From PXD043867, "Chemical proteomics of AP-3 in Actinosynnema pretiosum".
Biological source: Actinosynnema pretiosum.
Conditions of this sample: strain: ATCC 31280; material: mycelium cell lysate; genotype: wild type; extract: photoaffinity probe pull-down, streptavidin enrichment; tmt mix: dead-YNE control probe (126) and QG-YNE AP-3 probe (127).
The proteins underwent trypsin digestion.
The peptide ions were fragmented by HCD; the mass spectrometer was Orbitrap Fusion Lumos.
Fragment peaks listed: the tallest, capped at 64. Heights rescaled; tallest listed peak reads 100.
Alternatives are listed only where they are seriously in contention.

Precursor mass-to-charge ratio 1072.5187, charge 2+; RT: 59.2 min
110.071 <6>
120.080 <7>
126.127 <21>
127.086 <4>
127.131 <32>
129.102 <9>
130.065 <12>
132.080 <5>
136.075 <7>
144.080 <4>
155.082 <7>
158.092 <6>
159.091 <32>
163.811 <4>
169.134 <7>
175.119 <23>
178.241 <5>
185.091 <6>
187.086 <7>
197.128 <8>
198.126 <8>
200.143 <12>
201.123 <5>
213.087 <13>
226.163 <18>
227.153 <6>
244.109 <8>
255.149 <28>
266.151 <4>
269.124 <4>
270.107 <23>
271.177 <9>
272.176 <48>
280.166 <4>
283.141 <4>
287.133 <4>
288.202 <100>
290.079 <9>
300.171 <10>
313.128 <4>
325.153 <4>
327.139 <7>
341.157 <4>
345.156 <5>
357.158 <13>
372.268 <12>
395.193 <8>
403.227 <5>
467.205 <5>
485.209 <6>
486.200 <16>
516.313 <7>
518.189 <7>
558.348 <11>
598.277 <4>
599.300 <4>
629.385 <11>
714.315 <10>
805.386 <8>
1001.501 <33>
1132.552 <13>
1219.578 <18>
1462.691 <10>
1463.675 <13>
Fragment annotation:
- y1, 175.119
- y2, 288.202
- y3, 403.227
- y4, 516.313
- y6, 805.386
- y8, 1001.501
- y9, 1132.552
- y10, 1219.578
- y12, 1462.691
- b2, 300.171
- y1-NH3, 158.092
- y2-NH3, 271.177
- a2, 272.176
- internal GP-CO, 127.086
- internal GP, 155.082
- internal PV-CO, 169.134
- internal PD-CO, 185.091
- internal PV, 197.128
- internal PD, 213.087
- internal GW, 244.109
- internal GPD, 270.107
- internal C[Carbamidomethyl]E, 290.079
- internal PVC[Carbamidomethyl], 357.158
- internal PVC[Carbamidomethyl]E, 486.200
- internal C[Carbamidomethyl]EID, 518.189
- internal PVC[Carbamidomethyl]EID, 714.315
- imm(W), 159.091
Ranked matches: {"WLLGPDGWSMPVC[Carbamidomethyl]EIDLR": "99%"}
Modifications: carbamidomethylation on C13; Elemental formula: C97H146N24O27S2; Monoisotopic mass: 2143.0231 Da; Intensity explained: 59%; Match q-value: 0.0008